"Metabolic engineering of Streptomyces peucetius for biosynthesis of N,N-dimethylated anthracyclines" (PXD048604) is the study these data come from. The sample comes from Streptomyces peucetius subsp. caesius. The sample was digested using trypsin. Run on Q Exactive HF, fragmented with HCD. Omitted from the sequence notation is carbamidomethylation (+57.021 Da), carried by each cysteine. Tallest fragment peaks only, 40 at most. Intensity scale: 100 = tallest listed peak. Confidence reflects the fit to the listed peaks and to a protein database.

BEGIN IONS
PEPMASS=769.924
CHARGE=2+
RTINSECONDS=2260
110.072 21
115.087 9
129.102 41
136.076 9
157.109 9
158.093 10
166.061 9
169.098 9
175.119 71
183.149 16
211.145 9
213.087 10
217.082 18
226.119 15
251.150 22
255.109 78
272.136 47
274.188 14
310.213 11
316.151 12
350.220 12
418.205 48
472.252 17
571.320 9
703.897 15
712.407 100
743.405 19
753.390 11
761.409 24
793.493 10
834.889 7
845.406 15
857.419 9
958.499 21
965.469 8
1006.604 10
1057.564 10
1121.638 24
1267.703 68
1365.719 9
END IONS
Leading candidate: DRPLVIVVNDNER
ID confidence: 99%
Modified residues: none; Chemical formula: C65H111N21O22; Taxon: Streptomyces peucetius; Neutral mass: 1537.833 Da
Peak labels:
712.407	y(12)++
255.109	b(2)-NH3
175.119	y(1)
1267.703	y(11)
418.205	y(3)
272.136	b(2)
1121.638	b(10)
761.409	prec-NH3++
958.499	y(8)
183.149	internal-PL-CO
845.406	y(7)
703.897	y(12)-NH3++
310.213	internal-PLV
158.093	y(1)-NH3
1057.564	y(9)
793.493	b(7)
1006.604	b(9)
157.109	y(1)-H2O
211.145	internal-PL